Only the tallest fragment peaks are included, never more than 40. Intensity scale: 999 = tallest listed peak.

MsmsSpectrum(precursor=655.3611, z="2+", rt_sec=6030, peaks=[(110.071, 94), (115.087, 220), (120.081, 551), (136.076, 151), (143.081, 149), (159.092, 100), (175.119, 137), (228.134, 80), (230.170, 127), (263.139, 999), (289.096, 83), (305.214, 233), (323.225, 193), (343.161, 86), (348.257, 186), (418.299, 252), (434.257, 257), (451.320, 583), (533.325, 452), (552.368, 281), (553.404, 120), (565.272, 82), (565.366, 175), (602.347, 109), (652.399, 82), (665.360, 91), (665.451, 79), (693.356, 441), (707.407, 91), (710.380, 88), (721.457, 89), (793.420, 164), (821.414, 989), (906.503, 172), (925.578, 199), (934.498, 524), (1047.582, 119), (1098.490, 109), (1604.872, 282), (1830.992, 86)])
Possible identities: {"(tmtpro)-EVC(cam)QLLPF": "firm, 99%"}
Modifications: a TMTpro tag on the N-terminus and carbamidomethylation on C3
Elemental formula: C54[13C]7H97N11[15N]2O16S
Bond coverage: 6 of 7
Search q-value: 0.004
Taxon: Rattus norvegicus
Fragment assignments: imm. F 120.081 | y2 263.139 | int. C(cam)Q 289.096 | tag ion 305.214 | b1 434.257 | b2 533.325 | a3 665.360 | b3 693.356 | a4 793.420 | b4 821.414 | a5 906.503 | b5 934.498 | b6 1047.582

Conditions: The sample analysed here came from Rattus norvegicus. Conditions of this sample: material: hippocampus; time: aged (70 weeks old at start); tmt mix: ethanol gavage and water gavage rats; fraction: 18. Digestion of the proteins employed trypsin. The spectra were recorded on Q Exactive HF.